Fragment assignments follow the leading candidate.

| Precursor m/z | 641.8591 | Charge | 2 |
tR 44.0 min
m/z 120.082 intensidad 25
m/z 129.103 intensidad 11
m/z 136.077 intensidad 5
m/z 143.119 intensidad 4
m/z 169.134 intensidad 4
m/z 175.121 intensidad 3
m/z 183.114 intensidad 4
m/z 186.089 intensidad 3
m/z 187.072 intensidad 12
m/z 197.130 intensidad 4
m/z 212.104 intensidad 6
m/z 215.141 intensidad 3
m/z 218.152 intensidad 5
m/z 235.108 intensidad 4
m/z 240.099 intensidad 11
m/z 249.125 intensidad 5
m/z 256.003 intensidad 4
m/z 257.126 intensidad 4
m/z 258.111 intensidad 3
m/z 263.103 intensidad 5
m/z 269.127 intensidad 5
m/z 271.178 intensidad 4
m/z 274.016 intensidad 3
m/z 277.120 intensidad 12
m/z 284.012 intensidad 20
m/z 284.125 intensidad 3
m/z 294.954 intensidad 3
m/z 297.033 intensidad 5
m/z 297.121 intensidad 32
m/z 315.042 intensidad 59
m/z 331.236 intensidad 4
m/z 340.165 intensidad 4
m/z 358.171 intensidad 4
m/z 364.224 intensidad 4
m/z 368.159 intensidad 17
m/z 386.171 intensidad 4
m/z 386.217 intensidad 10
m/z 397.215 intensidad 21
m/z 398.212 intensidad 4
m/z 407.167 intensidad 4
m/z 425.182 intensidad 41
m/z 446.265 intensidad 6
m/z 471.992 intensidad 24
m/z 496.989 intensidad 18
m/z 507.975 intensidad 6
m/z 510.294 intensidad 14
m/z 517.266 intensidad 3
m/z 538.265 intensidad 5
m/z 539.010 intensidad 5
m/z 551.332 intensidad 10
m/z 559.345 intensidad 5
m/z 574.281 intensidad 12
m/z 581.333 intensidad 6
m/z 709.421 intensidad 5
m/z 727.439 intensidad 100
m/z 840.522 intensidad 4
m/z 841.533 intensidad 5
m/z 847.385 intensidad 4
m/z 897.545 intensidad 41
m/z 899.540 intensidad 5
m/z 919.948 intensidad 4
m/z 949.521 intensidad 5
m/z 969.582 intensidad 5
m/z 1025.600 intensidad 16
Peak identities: {"218.152": "y2", "331.236": "y3", "446.265": "y4", "559.345": "y5", "727.439": "y7", "364.224": "y7^2", "840.522": "y8", "897.545": "y9", "1025.600": "y11", "187.072": "b2", "258.111": "b3", "386.171": "b5", "129.103": "y1-H2O", "709.421": "y7-H2O", "240.099": "b3-H2O", "297.121": "b4-H2O", "368.159": "b5-H2O", "425.182": "b6-H2O", "538.265": "b7-H2O", "186.089": "internal GAG", "257.126": "internal GAGA", "510.294": "internal PALDL", "581.333": "internal PALDLA"}
Best candidate: EGAGAGLPALDLAK - very strong, 99%
Calculated monoisotopic mass: 1281.6929 Da | Mass error: +8.4 ppm | Explained intensity: 51% | Protein: Putative hydrolase DDAH2 (DDAH2, O95865) | Organism: Homo sapiens | Observed mass: 1281.704 Da

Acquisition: Sample origin: Homo sapiens. Spectra were acquired by HCD fragmentation.